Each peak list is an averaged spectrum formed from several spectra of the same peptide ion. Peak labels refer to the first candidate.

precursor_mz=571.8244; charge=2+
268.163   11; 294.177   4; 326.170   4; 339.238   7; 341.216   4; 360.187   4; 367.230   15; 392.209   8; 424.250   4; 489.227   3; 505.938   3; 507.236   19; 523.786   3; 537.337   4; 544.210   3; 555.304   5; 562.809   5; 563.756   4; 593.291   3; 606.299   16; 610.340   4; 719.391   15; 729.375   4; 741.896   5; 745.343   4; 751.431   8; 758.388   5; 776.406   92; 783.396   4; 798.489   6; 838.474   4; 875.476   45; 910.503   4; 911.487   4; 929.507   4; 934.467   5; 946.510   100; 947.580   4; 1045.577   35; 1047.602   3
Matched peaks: 392.209 -> y4 | 507.236 -> y5 | 606.299 -> y6 | 719.391 -> y7 | 776.406 -> y8 | 875.476 -> y9 | 946.510 -> y10 | 1045.577 -> y11 | 268.163 -> b3 | 367.230 -> b4 | 424.250 -> b5 | 537.337 -> b6 | 751.431 -> b8 | 489.227 -> y5-H2O | 758.388 -> y8-H2O | 339.238 -> a4 | 562.809 -> precursor-H2O++ | 341.216 -> int(AVGL)
Suggested sequence: PVAVGLVDSTGK
ID confidence: secure
Intensity explained: 82% | Order taken from the database: S9-K12

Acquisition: The material is from Zea mays. Peptide fragmentation: CID.